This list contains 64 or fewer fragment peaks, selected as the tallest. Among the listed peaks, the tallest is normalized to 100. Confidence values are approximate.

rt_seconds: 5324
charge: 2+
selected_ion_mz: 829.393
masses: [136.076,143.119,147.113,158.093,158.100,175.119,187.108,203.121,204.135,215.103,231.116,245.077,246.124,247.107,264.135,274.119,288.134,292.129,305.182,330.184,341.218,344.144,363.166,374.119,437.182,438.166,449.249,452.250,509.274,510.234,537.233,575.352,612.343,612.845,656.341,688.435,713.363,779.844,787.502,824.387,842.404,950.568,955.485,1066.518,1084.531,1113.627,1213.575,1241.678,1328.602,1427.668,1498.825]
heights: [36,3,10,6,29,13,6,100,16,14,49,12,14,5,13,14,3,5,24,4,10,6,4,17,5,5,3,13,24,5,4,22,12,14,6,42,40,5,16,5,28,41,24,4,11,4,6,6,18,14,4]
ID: MVVDEELEGFGFTGK, 99%
Modified residues: none
Chemical formula: C74H112N16O25S
Calculated monoisotopic mass: 1656.7705 Da
Bonds covered: 13 of 14
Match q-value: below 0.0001
Source protein: Rieske domain-containing protein (KK1_025397, A0A151SCU8)
Measured neutral mass: 1656.771 Da
Residues whose order the peaks leave open: M1-V2
Peak assignments: 203.121 (a2), 231.116 (b2), 713.363 (y7), 842.404 (y8), 509.274 (y5), 305.182 (y3), 955.485 (y9), 1328.602 (y12), 374.119 (int(DEE)), 204.135 (y2), 1427.668 (y13), 215.103 (int(VD)), 452.250 (y4), 245.077 (int(DE)), 1084.531 (y10), 147.113 (y1), 656.341 (y6), 187.108 (y2-NH3), 344.144 (int(VDE)), 1213.575 (y11), 824.387 (y8-H2O), 1066.518 (y10-H2O), 330.184 (b3), 363.166 (int(GFTG))

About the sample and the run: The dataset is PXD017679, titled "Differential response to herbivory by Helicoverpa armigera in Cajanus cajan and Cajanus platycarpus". Sample origin: Cajanus cajan. For digestion, trypsin was used. Acquisition was done on Q Exactive HF.